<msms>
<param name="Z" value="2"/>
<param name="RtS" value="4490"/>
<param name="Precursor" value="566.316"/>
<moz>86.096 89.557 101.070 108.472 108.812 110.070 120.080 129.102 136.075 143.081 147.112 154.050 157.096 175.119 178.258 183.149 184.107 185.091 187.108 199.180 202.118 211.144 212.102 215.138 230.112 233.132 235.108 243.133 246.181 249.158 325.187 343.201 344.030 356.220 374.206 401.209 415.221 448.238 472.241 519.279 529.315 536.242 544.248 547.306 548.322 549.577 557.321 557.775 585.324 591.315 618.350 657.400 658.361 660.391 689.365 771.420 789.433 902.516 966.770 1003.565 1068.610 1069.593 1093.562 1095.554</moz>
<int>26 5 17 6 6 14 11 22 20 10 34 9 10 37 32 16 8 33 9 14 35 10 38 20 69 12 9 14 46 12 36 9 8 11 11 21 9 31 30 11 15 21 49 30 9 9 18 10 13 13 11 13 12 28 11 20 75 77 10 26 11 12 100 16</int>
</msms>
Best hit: QTLESIIAEK (fairly high)
Formula: C49H86N12O18 | Share of listed intensity explained: 38% | Termini: one end was not made by the enzyme | Residues the ladder does not order: S5-E9
Fragment assignments: 147.11 -> y1, 660.39 -> y6, 789.43 -> y7, 902.52 -> y8, 1003.57 -> y9, 230.11 -> b2, 472.24 -> b4, 129.10 -> y1-H2O, 771.42 -> y7-H2O, 212.10 -> b2-H2O, 325.19 -> b3-H2O, 101.07 -> a1, 202.12 -> a2, 86.10 -> immonium L/I

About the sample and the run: The sample: organism: Saccharomyces cerevisiae. The proteins were cleaved with trypsin. Dissociation method: HCD.